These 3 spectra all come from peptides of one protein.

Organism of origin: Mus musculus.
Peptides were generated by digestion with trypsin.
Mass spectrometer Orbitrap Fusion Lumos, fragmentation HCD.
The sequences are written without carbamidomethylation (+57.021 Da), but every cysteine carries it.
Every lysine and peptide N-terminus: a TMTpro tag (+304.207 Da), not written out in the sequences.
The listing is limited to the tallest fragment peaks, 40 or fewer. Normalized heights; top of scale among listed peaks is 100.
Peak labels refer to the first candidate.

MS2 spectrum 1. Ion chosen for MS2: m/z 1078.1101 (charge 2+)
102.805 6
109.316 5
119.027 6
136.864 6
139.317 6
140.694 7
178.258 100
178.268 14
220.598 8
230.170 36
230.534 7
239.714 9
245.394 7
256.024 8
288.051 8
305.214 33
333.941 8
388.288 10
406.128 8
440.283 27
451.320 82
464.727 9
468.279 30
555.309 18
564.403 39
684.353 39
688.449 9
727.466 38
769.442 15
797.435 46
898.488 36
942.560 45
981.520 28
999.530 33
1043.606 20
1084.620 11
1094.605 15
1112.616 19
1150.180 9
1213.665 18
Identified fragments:
305.214 tag ion
440.283 a1
451.320 y1
468.279 b1
555.309 b2
564.403 y2
684.353 b3
727.466 y3
769.442 a4
797.435 b4
898.488 b5
942.560 y5
981.520 b6-H2O
999.530 b6
1043.606 y6
1084.620 a7
1094.605 b7-H2O
1112.616 b7
1213.665 b8
Sequence: YSELTTLTSQYIK, probability 99%

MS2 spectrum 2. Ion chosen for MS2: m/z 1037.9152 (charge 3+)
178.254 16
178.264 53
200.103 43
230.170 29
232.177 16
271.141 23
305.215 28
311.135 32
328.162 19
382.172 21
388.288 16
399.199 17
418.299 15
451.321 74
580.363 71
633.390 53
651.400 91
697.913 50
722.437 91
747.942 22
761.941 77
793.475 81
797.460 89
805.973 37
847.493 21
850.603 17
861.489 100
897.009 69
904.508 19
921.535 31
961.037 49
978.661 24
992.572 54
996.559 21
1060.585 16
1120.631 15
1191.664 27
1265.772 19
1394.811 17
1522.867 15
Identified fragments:
200.103 internal QA
271.141 internal AQA
305.215 tag ion
328.162 internal QAQ
399.199 internal QAQA
418.299 b1
451.321 y1
580.363 y2
633.390 b6 2+
651.400 y3
697.913 b7 2+
722.437 y4
761.941 b8 2+
793.475 y5
797.460 b9 2+
850.603 b2
861.489 b10 2+
897.009 b11 2+
904.508 y6-NH3
921.535 y6
961.037 b12 2+
978.661 b3
992.572 y7
996.559 b13 2+
1060.585 b14 2+
1120.631 y8
1191.664 y9
1265.772 b6
1394.811 b7
1522.867 b8
Sequence: LKQSAEEQAQAQAQAQAAAEK, probability 99%

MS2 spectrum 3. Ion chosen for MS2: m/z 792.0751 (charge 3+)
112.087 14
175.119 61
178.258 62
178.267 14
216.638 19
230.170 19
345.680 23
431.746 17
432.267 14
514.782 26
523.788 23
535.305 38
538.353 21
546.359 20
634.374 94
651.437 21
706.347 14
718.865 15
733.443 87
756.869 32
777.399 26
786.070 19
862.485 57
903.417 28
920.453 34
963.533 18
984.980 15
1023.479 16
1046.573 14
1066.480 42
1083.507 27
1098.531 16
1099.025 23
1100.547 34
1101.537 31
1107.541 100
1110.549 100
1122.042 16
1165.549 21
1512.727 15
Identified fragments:
112.087 immonium R-NH3
175.119 y1
216.638 y3 2+
345.680 y5 2+
432.267 y3
535.305 b2
634.374 b3
706.347 y11 2+
733.443 b4
756.869 y12 2+
786.070 parent-H2O 3+
862.485 b5
903.417 y7-NH3
963.533 b6
984.980 y16 2+
1046.573 b7-H2O
1066.480 y8-NH3
1083.507 y8
1100.547 b16 2+
1165.549 y9-NH3
1512.727 y12
Sequence: TEVVETTQVYTEEETRR, probability 99%

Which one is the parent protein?
Plectin (Plec, Q9QXS1).